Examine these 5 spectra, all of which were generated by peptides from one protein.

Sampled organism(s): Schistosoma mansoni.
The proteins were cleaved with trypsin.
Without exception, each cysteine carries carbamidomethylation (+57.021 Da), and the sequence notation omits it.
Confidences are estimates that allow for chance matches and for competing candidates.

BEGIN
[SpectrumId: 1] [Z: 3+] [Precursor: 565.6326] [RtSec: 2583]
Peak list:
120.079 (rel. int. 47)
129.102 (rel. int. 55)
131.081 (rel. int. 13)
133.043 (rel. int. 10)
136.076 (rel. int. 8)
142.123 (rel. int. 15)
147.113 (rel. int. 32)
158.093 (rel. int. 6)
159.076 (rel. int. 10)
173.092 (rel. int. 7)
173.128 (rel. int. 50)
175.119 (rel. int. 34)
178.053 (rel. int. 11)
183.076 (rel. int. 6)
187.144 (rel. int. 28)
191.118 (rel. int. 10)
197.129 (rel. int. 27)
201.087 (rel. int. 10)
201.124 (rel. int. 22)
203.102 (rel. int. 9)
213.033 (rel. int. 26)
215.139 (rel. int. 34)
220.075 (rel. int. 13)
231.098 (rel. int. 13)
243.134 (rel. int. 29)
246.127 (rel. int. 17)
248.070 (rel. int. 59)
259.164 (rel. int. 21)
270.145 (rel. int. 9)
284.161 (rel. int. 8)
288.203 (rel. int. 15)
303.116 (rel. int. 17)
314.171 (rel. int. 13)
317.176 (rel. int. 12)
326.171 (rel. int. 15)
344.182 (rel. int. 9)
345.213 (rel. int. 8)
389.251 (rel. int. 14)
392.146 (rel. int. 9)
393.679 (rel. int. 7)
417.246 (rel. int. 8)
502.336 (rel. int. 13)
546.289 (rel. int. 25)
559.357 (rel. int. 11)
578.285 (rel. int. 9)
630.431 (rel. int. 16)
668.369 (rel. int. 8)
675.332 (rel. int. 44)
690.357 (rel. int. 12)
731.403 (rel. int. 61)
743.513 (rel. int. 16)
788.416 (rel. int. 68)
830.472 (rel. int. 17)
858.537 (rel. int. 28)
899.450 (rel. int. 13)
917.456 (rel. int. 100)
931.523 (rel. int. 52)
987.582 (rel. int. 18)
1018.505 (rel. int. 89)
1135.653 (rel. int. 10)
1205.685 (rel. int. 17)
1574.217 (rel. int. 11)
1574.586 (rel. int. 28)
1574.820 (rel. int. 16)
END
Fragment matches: y(1) +K (147.113), y(3) +NK (389.251), y(4) +L (502.336), y(5) +K (630.431), y(6) +L (743.513), y(7) +D (858.537), y(8) +E (987.582), y(10) +AF (1205.685), b(2) +SC (248.070), y(1)-H2O (129.102), a(2) (220.075), immonium F (120.079), immonium C(cam) (133.043)
Interpretation: SCIEAFEDLKLNKK
Match probability: 0.99
Probably mixed in: ITELEEELR, charge 2, m/z 566.30; its peaks: y(1) (175.119), b(2) (215.139), y(2) (288.203), b(3) (344.182), y(3) (417.246), y(4) (546.289), y(5) (675.332), y(6) (788.416), y(7) (917.456), y(8) (1018.505)

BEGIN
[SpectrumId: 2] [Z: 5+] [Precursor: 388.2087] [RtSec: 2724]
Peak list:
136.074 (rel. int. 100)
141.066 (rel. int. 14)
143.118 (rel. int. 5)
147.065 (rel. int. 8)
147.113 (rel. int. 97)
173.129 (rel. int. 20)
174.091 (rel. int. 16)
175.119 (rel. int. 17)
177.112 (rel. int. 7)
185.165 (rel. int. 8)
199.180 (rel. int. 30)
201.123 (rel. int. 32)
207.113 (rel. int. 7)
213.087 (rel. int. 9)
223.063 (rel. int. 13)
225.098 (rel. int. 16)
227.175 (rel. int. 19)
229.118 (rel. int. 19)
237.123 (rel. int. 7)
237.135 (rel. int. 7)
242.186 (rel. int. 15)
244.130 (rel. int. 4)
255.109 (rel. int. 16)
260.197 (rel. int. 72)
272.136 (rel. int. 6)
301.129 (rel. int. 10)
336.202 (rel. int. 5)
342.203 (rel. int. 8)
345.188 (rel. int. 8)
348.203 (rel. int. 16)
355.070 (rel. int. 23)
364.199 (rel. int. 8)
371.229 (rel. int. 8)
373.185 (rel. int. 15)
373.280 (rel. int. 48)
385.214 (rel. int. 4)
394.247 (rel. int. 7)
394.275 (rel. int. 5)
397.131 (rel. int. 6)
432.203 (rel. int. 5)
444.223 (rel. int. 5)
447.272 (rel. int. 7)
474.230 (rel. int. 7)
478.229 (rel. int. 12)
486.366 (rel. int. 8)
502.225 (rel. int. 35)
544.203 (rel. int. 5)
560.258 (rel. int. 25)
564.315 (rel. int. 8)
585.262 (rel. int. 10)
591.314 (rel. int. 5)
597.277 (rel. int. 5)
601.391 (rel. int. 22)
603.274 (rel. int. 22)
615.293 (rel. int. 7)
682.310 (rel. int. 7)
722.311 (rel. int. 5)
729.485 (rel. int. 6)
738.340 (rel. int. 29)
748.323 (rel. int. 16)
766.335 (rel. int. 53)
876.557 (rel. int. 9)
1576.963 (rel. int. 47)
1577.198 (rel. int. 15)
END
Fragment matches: y(1) +K (147.113), y(2) +L (260.197), y(3) +L (373.280), y(4) +I (486.366), y(5) +D (601.391), y(6) +K (729.485), y(7) +F (876.557), b(4) (444.223), y(2)-H2O (242.186), internal-DIL (342.203), internal-DRT (373.185), internal-SFKD (478.229), internal-DRTE (502.225), immonium Y (136.074)
Interpretation: ADRTETYHSFKDILLK
Match probability: 0.99

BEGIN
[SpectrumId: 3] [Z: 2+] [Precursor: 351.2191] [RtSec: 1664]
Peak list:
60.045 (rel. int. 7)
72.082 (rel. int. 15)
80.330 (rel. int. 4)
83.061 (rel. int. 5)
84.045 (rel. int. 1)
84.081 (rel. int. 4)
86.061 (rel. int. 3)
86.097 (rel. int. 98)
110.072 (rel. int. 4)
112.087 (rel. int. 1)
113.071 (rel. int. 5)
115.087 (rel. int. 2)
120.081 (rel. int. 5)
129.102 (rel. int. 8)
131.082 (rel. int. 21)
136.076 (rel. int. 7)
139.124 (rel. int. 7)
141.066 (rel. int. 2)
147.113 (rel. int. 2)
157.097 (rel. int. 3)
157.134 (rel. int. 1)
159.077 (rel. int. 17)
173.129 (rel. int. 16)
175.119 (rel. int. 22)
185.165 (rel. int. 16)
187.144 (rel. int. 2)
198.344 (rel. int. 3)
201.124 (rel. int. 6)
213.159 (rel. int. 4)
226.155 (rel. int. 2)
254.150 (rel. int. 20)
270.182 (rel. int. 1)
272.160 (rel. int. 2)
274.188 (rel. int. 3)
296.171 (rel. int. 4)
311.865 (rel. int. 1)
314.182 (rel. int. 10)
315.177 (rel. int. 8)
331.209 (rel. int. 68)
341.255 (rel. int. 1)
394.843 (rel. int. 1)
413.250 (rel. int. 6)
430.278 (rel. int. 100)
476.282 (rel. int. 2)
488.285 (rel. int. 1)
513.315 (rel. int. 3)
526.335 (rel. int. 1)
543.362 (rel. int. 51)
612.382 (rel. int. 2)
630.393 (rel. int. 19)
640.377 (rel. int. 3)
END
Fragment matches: y(1) +R (175.119), y(2) +V (274.188), y(3) +G (331.209), y(4) +V (430.278), y(5) +L (543.362), y(6) +S (630.393), b(2) +AS (159.077), b(3) +L (272.160), y(3)-NH3 (314.182), y(4)-NH3 (413.250), y(5)-NH3 (526.335), y(6)-H2O (612.382), b(2)-H2O (141.066), b(3)-H2O (254.150), a(2) (131.082), internal-VG-CO (129.102), internal-VG (157.097), internal-SL-CO (173.129), internal-LV-CO (185.165), internal-SL (201.124), internal-LV (213.159), internal-LVG (270.182), immonium S (60.045), immonium V (72.082), immonium L/I (86.097), immonium R-NH3 (112.087)
Interpretation: ASLVGVR
Match probability: 0.99

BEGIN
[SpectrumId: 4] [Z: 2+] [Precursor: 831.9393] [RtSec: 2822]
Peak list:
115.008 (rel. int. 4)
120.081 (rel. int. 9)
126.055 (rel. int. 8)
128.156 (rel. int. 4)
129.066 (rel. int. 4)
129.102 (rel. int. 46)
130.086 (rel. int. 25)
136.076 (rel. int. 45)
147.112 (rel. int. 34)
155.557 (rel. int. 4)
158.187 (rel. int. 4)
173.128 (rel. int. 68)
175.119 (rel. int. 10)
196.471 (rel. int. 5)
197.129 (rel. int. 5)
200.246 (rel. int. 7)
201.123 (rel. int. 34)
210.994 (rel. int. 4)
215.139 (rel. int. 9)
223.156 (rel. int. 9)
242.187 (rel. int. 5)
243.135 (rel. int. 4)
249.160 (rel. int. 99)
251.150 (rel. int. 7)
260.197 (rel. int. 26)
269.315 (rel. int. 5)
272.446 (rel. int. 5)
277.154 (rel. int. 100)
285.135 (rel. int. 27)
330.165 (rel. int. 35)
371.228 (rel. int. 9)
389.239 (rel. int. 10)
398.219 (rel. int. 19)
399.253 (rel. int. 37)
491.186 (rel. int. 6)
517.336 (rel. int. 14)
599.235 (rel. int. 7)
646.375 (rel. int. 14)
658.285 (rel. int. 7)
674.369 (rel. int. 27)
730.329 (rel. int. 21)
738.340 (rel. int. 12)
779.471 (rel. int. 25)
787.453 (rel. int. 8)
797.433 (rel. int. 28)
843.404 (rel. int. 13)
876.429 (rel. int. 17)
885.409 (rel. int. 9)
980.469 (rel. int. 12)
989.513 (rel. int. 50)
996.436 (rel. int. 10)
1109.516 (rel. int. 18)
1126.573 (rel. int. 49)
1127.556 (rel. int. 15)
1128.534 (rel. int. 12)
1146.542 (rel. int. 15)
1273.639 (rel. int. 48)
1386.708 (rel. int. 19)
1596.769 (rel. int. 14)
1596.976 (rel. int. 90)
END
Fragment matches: y(1) +K (147.112), y(2) +I (260.197), y(3) +E (389.239), y(4) +K (517.336), y(7) +EDD (876.429), y(8) +I (989.513), y(9) +H (1126.573), y(10) +F (1273.639), b(2) +YI (277.154), b(5) +IFH (674.369), b(6) +I (787.453), b(9) +EDD (1146.542), y(1)-H2O (129.102), y(1)-NH3 (130.086), y(2)-H2O (242.187), y(3)-H2O (371.228), b(9)-H2O (1128.534), a(2) (249.160), a(5) (646.375), internal-IE-CO (215.139), internal-HI-CO (223.156), internal-IE (243.135), internal-HI (251.150), internal-FH (285.135), internal-IFH (398.219), immonium F (120.081), immonium Y (136.076)
Interpretation: YIIFHIEDDKEIK
Match probability: 0.99

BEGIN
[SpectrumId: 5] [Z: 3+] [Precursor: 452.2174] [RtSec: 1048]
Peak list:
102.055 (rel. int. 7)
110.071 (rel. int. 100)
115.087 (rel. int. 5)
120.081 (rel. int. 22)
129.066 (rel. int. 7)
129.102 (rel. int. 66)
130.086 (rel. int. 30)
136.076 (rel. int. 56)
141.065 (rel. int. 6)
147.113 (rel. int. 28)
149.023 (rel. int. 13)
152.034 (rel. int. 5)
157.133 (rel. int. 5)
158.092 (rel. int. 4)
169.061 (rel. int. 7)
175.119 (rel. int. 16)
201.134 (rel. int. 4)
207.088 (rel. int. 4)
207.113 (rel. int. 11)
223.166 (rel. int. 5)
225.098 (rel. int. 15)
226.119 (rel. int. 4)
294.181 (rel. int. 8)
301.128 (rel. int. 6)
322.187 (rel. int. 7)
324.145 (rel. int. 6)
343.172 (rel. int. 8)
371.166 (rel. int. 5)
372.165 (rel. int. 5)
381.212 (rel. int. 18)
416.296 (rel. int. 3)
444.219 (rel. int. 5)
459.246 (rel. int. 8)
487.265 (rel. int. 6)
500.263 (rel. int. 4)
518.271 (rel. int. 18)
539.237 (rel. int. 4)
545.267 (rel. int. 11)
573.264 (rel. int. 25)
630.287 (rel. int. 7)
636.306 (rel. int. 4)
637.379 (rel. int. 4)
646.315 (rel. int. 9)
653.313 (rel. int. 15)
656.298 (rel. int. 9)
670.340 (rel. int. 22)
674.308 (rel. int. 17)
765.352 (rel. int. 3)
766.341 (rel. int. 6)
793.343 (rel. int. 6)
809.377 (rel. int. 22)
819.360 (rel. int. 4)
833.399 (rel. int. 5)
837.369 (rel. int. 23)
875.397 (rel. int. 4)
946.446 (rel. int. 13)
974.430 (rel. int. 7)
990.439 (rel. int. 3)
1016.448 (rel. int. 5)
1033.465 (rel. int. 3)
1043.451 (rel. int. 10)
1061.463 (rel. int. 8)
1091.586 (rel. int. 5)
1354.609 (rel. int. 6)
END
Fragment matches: y(1) +K (147.113), y(2) +F (294.181), y(3) +S (381.212), y(4) +H (518.271), b(3) +ADR (343.172), b(4) +T (444.219), b(5) +E (573.264), b(6) +T (674.308), b(7) +Y (837.369), b(8) +H (974.430), b(9) +S (1061.463), y(1)-H2O (129.102), y(1)-NH3 (130.086), y(4)-H2O (500.263), y(6)-NH3 (765.352), b(2)-H2O (169.061), b(6)-H2O (656.298), b(7)-H2O (819.360), b(9)-H2O (1043.451), a(5) (545.267), a(6) (646.315), a(7) (809.377), a(9) (1033.465), internal-HS-H2O (207.088), internal-HS (225.098), internal-YH (301.128), internal-HSF (372.165), immonium E (102.055), immonium H (110.071), immonium F (120.081), immonium Y (136.076)
Interpretation: ADRTETYHSFK
Match probability: 0.99

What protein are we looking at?
Cofilin, actophorin, putative (G4LX89).

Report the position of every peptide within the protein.
SCIEAFEDLKLNKK (10-23), YIIFHIEDDKEIK (26-38), ADRTETYHSFK (43-53), ADRTETYHSFKDILLK (43-58), ASLVGVR (108-114).

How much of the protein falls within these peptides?
A total of 50 of 135 residues (37%).